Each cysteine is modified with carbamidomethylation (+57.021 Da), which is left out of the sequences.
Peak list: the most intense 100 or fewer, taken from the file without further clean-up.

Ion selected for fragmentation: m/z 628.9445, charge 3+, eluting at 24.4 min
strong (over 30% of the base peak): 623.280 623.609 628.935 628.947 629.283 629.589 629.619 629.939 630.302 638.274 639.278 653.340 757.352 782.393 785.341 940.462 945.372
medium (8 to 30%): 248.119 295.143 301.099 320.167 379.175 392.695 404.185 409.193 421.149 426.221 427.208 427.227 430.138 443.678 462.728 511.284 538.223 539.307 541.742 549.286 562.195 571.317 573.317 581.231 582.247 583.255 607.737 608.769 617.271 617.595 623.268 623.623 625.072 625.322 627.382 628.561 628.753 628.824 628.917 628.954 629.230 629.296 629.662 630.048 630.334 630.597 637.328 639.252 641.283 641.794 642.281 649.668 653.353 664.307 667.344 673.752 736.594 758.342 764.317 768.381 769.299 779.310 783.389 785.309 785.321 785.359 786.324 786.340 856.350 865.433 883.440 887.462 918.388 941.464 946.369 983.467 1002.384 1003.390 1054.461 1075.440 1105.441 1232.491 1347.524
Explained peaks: 629.619 [parent+++ 13C2], 638.274 [b5], 940.462 [y8], 782.393 [y6], 629.283 [parent+++ 13C], 785.341 [b6], 628.947 [parent+++], 639.278 [b5 13C], 757.352 [a6], 945.372 [b7], 653.353 [y5], 786.340 [b6 13C], 409.193 [y3-NH3], 946.369 [b7 13C], 426.221 [y3], 539.307 [y4], 941.464 [y8 13C], 607.737 [b10-H2O++], 1002.384 [b8], 1003.390 [b8 13C], 865.433 [y7-H2O], 541.742 [y9-H2O++], 883.440 [y7], 623.268 [parent-NH3+++], 1232.491 [b10], 856.350 [y14-NH3++], 427.227 [y3 13C], 320.167 [b2]
Peptide: RYTCGFCGTENINHR
Estimated confidence: 0.99
Modifications: only the fixed ones; Chemical formula: C77H117N27O25S2; Precursor mass error: -2.0 ppm; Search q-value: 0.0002; Organism: Candidatus Lokiarchaeum; Observed mass: 1883.812 Da; Residues whose order the peaks leave open: R1-Y2, T3-G5, N13-R15

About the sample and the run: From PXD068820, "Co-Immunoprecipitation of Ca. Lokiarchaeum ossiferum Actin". Sample: Candidatus Lokiarchaeum ossiferum. Recorded for this sample: material: formaldehyde-crosslinked cell lysate; treatment: IgG beads (control); extract: immunoprecipitation, on-bead digest. Cleaved with trypsin. The mass spectrometer was timsTOF HT.